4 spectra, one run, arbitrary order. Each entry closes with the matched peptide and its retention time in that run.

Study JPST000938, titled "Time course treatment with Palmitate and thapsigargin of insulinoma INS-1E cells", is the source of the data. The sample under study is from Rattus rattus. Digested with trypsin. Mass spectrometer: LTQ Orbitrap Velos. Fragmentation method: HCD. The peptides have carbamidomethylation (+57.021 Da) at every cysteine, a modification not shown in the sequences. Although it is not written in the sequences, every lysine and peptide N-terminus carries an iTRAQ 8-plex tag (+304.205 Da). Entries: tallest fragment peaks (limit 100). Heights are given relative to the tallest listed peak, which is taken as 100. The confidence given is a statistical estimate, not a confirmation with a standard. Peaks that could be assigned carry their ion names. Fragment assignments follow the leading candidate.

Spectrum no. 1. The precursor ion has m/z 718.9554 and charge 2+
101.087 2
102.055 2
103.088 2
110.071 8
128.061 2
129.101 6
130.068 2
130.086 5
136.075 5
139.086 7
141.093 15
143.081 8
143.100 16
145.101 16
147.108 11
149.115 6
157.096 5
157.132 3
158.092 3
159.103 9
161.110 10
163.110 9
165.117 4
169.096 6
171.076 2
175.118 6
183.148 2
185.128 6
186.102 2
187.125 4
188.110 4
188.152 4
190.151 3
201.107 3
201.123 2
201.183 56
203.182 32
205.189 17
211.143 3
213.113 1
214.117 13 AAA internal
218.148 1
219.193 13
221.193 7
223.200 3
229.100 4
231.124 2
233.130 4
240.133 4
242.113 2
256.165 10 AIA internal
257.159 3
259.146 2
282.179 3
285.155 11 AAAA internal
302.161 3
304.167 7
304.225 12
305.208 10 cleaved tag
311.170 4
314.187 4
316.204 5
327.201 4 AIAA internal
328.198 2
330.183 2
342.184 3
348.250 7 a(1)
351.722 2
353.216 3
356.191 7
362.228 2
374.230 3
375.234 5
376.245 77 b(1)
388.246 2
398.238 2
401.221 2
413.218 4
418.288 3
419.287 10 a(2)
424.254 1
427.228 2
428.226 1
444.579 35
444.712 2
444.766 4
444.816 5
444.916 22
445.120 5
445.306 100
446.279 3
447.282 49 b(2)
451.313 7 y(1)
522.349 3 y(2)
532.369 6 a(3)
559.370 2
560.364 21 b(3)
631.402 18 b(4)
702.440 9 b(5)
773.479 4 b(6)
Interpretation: AAIAAAAAAK
Reliability: very high, 99%
Other possibilities: none in contention
Elution time: 36.7 minutes

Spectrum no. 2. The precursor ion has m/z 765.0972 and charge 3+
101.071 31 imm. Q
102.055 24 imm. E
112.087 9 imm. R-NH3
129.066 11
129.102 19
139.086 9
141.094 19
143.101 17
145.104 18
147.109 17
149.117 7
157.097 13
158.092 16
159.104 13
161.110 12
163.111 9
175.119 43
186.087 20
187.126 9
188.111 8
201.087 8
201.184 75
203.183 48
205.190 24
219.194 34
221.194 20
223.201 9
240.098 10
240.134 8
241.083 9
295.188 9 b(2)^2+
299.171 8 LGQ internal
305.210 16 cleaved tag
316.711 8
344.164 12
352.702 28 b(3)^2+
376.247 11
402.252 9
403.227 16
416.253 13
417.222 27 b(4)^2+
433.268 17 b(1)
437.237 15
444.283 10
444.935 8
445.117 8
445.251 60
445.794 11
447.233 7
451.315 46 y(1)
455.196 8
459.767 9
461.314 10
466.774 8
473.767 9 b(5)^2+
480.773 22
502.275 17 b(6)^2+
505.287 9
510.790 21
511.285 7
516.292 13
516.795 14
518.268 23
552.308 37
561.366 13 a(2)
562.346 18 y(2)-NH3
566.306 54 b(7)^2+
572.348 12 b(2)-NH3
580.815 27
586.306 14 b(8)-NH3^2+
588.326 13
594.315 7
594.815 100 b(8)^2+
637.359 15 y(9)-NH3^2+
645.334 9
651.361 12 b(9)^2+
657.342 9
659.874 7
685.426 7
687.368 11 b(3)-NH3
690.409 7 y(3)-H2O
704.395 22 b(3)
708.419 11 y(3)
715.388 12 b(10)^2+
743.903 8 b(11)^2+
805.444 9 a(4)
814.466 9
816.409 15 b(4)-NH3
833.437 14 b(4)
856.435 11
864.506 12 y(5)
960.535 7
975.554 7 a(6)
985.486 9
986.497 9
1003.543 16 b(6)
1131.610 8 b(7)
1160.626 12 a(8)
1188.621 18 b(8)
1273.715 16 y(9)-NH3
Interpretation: QRDELGQGLQGVEQK
Reliability: very high, 99%
Other possibilities: none in contention
Elution time: 34.0 minutes

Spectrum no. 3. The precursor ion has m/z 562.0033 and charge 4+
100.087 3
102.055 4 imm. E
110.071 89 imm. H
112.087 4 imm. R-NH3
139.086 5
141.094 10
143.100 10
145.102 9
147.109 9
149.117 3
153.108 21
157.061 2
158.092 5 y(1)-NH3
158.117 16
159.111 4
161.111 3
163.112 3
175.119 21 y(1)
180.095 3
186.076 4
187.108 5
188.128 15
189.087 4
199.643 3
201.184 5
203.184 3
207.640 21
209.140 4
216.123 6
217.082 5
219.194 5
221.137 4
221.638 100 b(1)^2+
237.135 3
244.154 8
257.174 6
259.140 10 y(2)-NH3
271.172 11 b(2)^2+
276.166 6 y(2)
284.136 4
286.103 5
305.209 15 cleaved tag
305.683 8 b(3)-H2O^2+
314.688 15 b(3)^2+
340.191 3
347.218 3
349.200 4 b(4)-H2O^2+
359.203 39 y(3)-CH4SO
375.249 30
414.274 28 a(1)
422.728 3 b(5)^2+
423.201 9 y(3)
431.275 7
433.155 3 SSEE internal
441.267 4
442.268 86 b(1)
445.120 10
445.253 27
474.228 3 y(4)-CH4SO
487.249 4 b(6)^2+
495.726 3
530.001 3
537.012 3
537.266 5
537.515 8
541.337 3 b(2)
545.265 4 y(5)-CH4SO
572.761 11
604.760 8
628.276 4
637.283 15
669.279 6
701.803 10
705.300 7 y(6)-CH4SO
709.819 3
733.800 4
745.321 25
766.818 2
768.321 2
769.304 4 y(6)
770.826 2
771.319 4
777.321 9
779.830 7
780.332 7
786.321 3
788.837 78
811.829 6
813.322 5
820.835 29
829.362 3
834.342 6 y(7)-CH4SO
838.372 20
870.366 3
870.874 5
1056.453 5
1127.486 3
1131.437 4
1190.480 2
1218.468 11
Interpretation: HVSSEEAM(ox)RECADM(ox)TR
Reliability: very high, 99%
Other possibilities: none in contention
Elution time: 16.7 minutes

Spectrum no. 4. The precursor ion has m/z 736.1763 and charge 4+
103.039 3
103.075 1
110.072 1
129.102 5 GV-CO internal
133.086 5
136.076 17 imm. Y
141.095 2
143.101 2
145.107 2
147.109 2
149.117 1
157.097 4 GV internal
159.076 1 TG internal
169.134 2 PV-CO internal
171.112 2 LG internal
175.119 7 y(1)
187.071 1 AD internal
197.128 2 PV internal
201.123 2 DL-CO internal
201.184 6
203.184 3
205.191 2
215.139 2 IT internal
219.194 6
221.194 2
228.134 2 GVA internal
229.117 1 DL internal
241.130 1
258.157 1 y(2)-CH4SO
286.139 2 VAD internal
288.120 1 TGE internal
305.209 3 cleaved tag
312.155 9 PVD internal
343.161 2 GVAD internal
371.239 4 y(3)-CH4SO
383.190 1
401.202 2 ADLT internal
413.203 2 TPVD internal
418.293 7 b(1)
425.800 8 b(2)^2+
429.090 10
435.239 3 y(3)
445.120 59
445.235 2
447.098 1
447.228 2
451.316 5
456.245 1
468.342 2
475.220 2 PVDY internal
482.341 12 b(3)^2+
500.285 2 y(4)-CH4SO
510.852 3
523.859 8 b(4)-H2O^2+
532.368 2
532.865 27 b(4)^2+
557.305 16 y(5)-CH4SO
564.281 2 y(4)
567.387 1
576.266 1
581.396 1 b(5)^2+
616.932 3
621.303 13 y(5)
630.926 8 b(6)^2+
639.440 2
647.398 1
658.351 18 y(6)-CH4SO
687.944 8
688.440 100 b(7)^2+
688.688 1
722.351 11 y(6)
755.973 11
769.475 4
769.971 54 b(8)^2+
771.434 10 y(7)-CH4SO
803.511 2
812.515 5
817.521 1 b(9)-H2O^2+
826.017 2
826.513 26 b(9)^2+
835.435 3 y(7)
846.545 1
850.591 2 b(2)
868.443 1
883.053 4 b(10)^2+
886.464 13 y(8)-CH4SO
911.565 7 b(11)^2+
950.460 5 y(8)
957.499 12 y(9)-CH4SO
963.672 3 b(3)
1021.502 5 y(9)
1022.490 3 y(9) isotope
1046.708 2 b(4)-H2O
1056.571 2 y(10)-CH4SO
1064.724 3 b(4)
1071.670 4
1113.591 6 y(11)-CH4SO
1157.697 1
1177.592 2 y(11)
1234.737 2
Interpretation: LKITPVDYLLGVADLTGELM(ox)R
Reliability: very high, 99%
Other possibilities: none in contention
Elution time: 68.7 minutes